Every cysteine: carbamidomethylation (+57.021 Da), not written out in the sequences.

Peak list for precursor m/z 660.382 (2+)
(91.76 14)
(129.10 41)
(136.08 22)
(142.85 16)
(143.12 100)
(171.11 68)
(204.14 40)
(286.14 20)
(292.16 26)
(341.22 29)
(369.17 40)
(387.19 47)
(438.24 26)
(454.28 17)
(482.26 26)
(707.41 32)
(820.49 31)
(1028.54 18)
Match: AVDTIIGIVAYKG
Reliability: 99%
PTMs: none; Molecular formula: C61H102N14O18; Theoretical neutral mass: 1318.7497 Da; Explained intensity: 78%; Cleavages seen: 7 of 12; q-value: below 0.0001; Protein: Peptidase T (pepT, Q97R31); Location: 395-407; Protein's organism: Streptococcus pneumoniae
Matched peaks:
ion	m/z
y2	204.14
y4	438.24
y7	707.41
y8	820.49
b2	171.11
b3	286.14
b4	387.19
b4-18	369.17
b5-18	482.26
a2	143.12
int. YK	292.16
immonium Y	136.08

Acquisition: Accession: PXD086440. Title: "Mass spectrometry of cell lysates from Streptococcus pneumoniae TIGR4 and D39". Organisms in this study: Streptococcus pneumoniae TIGR4 and Streptococcus pneumoniae D39. Protein cleavage by trypsin. The instrument used was Q Exactive HF.